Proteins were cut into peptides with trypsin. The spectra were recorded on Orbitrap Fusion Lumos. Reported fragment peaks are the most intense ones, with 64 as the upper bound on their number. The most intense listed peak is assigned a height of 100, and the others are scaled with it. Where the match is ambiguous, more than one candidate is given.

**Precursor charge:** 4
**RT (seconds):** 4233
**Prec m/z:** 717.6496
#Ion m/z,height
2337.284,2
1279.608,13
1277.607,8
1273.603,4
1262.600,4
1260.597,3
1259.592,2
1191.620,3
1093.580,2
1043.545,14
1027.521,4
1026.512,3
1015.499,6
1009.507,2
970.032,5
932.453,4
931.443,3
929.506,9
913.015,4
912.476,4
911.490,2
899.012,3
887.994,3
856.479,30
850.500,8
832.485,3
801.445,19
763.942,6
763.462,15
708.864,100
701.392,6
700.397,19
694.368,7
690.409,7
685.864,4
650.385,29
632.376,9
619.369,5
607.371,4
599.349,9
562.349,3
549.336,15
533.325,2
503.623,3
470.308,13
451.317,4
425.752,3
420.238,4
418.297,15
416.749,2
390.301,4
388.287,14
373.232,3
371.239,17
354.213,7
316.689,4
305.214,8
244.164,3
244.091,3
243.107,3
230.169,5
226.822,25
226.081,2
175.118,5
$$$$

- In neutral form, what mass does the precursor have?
  Neutral mass = 4 × (m/z − 1.00728) = 2866.569 Da.

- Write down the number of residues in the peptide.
  20 residues long.

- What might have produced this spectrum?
  [TMTpro]-IMTLSNEK[TMTpro]ADINQTTEVPVR (near certain)

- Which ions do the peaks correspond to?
  b10^2 at 856.479; b3 at 650.385; y7 at 801.445; y6 at 700.397; y3 at 371.239; b2 at 549.336; b4 at 763.462; b1 at 418.297; y9 at 1043.545; y4 at 470.308; b3-18 at 632.376; y5 at 599.349; y8 at 929.506; b5 at 850.500; tag ion at 305.214; y3-17 at 354.213; int(K[TMTpro]AD) at 619.369; b12^2 at 970.032; y1 at 175.118; b11^2 at 913.015; y8-17 at 912.476; a1 at 390.301; y9-17 M+1 at 1027.521; y9-17 at 1026.512; b5-18 at 832.485; int(NQ) at 243.107; int(NE) at 244.091; y13^2 at 887.994; int(EK[TMTpro]) at 562.349; int(NE-18) at 226.081; y8-18 at 911.490; b7 at 1093.580

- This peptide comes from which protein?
  Fimbrial assembly protein (pilQ, Q6MPI6), residues 565 to 584.

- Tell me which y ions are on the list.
  y1, y3, y4, y5, y6, y7, y8, y9 and y13.

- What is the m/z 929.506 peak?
  Ion: y8. m/z: 929.506. Corresponds to the last 8 residues (QTTEVPVR), charge 1+.